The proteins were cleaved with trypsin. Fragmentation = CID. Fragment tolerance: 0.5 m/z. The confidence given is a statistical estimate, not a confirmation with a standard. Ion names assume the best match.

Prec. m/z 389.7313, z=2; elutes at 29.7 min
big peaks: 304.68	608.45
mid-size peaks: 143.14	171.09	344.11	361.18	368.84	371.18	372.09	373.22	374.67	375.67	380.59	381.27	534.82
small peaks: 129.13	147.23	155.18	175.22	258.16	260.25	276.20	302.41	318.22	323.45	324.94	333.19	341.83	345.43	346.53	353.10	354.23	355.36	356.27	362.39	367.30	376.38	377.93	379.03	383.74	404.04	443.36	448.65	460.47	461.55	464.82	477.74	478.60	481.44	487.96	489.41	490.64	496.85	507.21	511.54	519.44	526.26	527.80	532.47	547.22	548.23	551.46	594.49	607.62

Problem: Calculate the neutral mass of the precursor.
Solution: 777.448 Da, which is the difference m/z − 1.00728 multiplied by 2.

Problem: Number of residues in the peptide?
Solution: Peptide length = 7 residues.

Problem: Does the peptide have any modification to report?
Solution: Yes, namely a heavy SILAC label on K7.

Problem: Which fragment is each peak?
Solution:
a(2)	143.14
y(1)	155.18
b(2)	171.09
y(5)^2	304.68
precursor-H2O^2	380.59
y(5)	608.45

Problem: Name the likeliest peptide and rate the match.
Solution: AVPNELK(+8.01)
ID confidence: 0.85